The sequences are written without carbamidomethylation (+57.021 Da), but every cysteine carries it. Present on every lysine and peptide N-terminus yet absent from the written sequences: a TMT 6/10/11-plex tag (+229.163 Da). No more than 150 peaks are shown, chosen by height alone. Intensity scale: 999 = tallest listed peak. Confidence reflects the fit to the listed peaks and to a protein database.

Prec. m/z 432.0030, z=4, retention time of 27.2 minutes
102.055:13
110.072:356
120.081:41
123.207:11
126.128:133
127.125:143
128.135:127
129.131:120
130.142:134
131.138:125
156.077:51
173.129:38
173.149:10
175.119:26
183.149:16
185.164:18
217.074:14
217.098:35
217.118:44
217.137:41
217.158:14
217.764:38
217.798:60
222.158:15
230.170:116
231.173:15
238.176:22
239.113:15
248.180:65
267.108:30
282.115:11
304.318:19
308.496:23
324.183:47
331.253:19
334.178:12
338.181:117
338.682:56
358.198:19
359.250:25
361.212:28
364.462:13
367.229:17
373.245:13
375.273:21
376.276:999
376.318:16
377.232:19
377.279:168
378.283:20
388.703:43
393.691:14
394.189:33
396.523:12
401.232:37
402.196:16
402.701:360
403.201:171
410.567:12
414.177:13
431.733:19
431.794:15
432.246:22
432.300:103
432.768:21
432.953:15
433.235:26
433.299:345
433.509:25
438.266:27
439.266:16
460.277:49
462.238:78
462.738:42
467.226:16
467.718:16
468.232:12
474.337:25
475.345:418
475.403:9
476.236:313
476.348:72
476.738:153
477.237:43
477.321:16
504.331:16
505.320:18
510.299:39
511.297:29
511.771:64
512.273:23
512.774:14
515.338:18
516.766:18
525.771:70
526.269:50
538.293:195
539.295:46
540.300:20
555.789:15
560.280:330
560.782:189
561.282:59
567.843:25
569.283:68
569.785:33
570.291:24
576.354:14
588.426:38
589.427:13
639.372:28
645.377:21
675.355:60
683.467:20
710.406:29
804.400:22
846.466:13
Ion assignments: [(102.055, "immonium E"), (110.072, "immonium H"), (120.081, "immonium F"), (126.128, "reporter"), (127.125, "reporter"), (128.135, "reporter"), (129.131, "reporter"), (130.142, "reporter"), (131.138, "reporter"), (230.170, "tag ion"), (231.173, "tag ion isotope"), (238.176, "y2++"), (239.113, "int HE-CO"), (267.108, "int HE"), (334.178, "int FVS"), (338.181, "b4++"), (338.682, "b4++ isotope"), (359.250, "y1-NH3+"), (373.245, "a2+"), (376.276, "y1+"), (377.279, "y1+ isotope"), (378.283, "y1+ 2nd isotope"), (393.691, "b5-H2O++"), (394.189, "b5-NH3++"), (401.232, "b2+"), (402.701, "b5++"), (403.201, "b5++ isotope"), (414.177, "int HEF"), (467.226, "b6-H2O++"), (467.718, "b6-NH3++"), (475.345, "y2+"), (476.236, "b6++"), (476.348, "y2+ isotope"), (476.738, "b6++ isotope"), (477.237, "b6++ 2nd isotope"), (510.299, "a3+"), (516.766, "b7-H2O++"), (525.771, "b7++"), (526.269, "b7++ isotope"), (538.293, "b3+"), (539.295, "b3+ isotope"), (540.300, "b3+ 2nd isotope"), (560.280, "b8-H2O++"), (560.782, "b8-H2O++ isotope"), (561.282, "b8-H2O++ 2nd isotope"), (569.283, "b8++"), (569.785, "b8++ isotope"), (570.291, "b8++ 2nd isotope"), (588.426, "y3+"), (589.427, "y3+ isotope"), (675.355, "b4+"), (804.400, "b5+")]
Candidate sequences:
* GNHHEFVSLVK, probability 0.99
Monoisotopic mass: 1723.9775 Da
Precursor mass error: +3.1 ppm
Matched intensity: 74%
Cleavages seen: 9 of 10
Stretches of unproven order: G1-N2

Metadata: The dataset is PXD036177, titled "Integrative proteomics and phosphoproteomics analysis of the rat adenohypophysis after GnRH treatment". The sample under study is from Rattus norvegicus. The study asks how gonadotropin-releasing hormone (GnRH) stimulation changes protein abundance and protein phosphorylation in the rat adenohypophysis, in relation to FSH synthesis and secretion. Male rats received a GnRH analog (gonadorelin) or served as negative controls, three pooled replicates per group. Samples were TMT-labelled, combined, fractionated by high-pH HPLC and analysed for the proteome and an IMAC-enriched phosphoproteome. Conditions of this sample: material: adenohypophysis; multiplexed conditions: negative control and GnRH (gonadorelin) treated. Protein digestion was performed with trypsin. The measurements used Q Exactive HF as the mass spectrometer and HCD for fragmentation.